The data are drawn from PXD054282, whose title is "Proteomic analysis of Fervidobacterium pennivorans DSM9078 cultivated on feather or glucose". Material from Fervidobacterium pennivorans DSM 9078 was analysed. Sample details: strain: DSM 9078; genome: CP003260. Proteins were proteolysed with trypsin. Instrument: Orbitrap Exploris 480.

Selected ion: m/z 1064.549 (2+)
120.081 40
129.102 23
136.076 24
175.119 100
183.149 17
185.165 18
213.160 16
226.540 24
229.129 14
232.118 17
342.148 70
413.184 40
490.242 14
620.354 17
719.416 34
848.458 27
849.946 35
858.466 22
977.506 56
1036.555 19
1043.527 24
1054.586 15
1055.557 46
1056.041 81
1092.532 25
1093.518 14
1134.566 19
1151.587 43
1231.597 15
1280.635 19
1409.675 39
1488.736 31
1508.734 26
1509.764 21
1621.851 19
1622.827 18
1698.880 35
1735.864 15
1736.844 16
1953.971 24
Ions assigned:
* 175.119 = y1 +R
* 620.354 = y5
* 719.416 = y6 +V
* 848.458 = y7 +E
* 977.506 = y8 +E
* 1092.532 = y9 +D
* 858.466 = y15++
* 342.148 = b3 +C[Pyro-carbamidomethyl]VV
* 413.184 = b4 +A
* 1036.555 = b10
* 1151.587 = b11 +D
* 1280.635 = b12 +E
* 1409.675 = b13 +E
* 1508.734 = b14 +V
* 1621.851 = b15 +L
* 1735.864 = b16 +N
* 1953.971 = b18 +FA
* 229.129 = y2-NH3
* 490.242 = y4-NH3
* 1231.597 = y10-NH3
* 1488.736 = y13-NH3
* 1698.880 = y15-NH3
* 849.946 = y15-NH3++
* 1134.566 = b11-NH3
* 1055.557 = p-H2O++
* 1056.041 = p-NH3++
* 185.165 = int. VL-CO
* 213.160 = int. VL
* 120.081 = immonium F
Plausible peptides: {"C[Pyro-carbamidomethyl]VVAPLGSIRDEEVLNFAR": "70%"}